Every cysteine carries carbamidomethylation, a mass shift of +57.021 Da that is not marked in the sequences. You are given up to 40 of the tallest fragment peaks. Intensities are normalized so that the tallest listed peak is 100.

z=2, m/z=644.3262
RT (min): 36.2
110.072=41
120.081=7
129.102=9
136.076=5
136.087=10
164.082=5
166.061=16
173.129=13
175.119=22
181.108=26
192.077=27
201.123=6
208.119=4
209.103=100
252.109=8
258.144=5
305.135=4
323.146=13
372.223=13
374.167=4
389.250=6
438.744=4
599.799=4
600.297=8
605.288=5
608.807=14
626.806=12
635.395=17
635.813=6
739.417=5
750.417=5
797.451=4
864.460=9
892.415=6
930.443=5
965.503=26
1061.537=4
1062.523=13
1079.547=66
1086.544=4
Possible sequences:
1. AHNTNDFVTLR (high, 99%)
Modifications: none | Explained intensity: 74% | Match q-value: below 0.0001 | Protein match: Sortilin-related receptor (SORL1, Q92673) | Protein positions: 1635-1645 | Measured neutral mass: 1286.638 Da | Residues the ladder does not order: D6-V8, T9-L10
Fragment annotation: 110.072 immonium H; 120.081 immonium F; 173.129 internal VT-CO; 175.119 y1; 181.108 a2; 201.123 internal VT; 209.103 b2; 252.109 internal HN; 305.135 b3-H2O; 323.146 b3; 372.223 y3-NH3; 389.250 y3; 599.799 y10-H2O^2; 600.297 y10-NH3^2; 608.807 y10^2; 635.813 parent-NH3^2; 750.417 y6; 864.460 y7; 965.503 y8; 1061.537 y9-H2O; 1062.523 y9-NH3; 1079.547 y9

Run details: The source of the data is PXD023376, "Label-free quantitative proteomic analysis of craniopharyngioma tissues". The sample originates from Homo sapiens. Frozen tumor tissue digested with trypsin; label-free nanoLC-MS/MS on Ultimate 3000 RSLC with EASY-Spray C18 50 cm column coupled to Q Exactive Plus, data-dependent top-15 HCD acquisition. Sample conditions: material: tumor tissue; clinical group: adamantinomatous craniopharyngioma. Digestion enzyme: trypsin. Tandem mass spectra were obtained on Q Exactive Plus by means of HCD fragmentation.